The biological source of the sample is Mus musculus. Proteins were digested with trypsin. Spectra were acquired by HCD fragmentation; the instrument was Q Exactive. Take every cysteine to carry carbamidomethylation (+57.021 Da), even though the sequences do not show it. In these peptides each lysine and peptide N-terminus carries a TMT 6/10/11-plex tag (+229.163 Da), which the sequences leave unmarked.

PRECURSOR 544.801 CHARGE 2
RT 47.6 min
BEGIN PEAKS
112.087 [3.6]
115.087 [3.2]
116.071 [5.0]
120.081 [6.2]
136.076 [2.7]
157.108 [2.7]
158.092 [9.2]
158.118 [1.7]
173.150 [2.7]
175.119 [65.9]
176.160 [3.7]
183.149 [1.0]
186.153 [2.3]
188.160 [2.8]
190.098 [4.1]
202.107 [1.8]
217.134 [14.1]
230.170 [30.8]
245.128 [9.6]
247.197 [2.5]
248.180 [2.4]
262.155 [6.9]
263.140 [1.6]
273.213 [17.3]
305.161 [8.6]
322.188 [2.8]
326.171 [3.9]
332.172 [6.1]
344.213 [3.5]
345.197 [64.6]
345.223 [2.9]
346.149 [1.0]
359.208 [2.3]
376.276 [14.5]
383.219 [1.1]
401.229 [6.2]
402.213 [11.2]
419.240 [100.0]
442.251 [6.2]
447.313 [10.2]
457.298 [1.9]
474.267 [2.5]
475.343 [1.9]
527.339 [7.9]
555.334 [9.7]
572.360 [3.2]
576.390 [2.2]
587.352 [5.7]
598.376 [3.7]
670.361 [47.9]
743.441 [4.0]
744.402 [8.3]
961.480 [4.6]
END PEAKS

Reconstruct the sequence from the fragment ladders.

Taking the precursor at m/z 544.801 with its charge of 2+, we get a neutral mass of 1087.587 Da.

The y series is read from the C-terminus and starts from water plus a proton (19.018):
y1 175.119: +156.101 = R
y2 322.188: +147.069 = F
y3 419.240: +97.052 = P
y 744.402: +325.162 = a stretch that the mass alone does not identify
The last y ion falls 344.19 short of MH+, which corresponds to D with the terminal +229.16

The b ladder begins at 1.007 (a proton) and is read from the N-terminus:
b1 345.197: +344.190 = D with the terminal +229.16
b2 442.251: +97.054 = P
b3 555.334: +113.083 = L/I
b4 670.361: +115.027 = D
Gap from the last b ion to MH+ - H2O: 400.22 = a stretch that the mass alone does not identify

The peptide that matches is DPLDPFR, with a calculated mass of 1087.586 Da. The steps do not tell L from I, so the letters chosen there are not shown by the ladders.

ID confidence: good
Peak identities: 112.087 (immonium R-NH3) | 120.081 (immonium F) | 157.108 (y1-H2O) | 158.092 (y1-NH3) | 175.119 (y1) | 217.134 (int PF-CO) | 230.170 (intact tag) | 245.128 (int PF) | 305.161 (y2-NH3) | 322.188 (y2) | 326.171 (int PLD) | 345.197 (b1) | 401.229 (y3-H2O) | 402.213 (y3-NH3) | 419.240 (y3) | 442.251 (b2) | 527.339 (a3) | 555.334 (b3) | 670.361 (b4) | 744.402 (y6)